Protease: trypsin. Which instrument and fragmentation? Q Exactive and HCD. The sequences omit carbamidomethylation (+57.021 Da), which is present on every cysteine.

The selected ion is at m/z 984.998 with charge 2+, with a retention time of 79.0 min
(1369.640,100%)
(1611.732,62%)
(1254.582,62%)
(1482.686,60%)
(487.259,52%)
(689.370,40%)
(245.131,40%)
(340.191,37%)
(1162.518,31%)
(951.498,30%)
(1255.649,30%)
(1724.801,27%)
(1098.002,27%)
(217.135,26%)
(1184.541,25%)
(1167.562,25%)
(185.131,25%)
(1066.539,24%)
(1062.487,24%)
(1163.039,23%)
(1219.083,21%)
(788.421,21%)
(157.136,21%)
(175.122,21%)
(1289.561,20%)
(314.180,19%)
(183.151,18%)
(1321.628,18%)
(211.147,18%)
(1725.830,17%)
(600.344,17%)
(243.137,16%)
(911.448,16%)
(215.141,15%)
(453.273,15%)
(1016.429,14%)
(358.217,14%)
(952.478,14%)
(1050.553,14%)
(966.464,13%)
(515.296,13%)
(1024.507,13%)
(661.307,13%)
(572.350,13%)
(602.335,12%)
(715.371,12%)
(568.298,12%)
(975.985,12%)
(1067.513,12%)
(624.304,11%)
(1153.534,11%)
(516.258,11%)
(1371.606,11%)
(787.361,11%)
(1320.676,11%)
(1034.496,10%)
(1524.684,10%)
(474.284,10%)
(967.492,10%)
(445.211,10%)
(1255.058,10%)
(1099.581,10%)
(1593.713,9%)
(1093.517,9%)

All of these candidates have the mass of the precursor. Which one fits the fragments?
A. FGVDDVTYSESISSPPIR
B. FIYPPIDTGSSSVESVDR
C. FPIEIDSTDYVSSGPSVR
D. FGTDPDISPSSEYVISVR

Chosen: C (FPIEIDSTDYVSSGPSVR).

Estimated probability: 99%
Peak annotations:
y13: 1369.640
y15: 1611.732
y12: 1254.582
y14: 1482.686
b4: 487.259
y7: 689.370
b2: 245.131
internal PIE: 340.191
y9: 951.498
y16: 1724.801
a2: 217.135
y11: 1167.562
y10: 1066.539
y8: 788.421
y1: 175.122
internal PI-CO: 183.151
internal PI: 211.147
b5: 600.344
internal IE: 243.137
y17²⁺: 911.448
internal IE-CO: 215.141
internal PIEI: 453.273
b3: 358.217
y5: 515.296
a5: 572.350
y6: 602.335
b6: 715.371
internal PIEID: 568.298
parent-H2O²⁺: 975.985
y15-H2O: 1593.713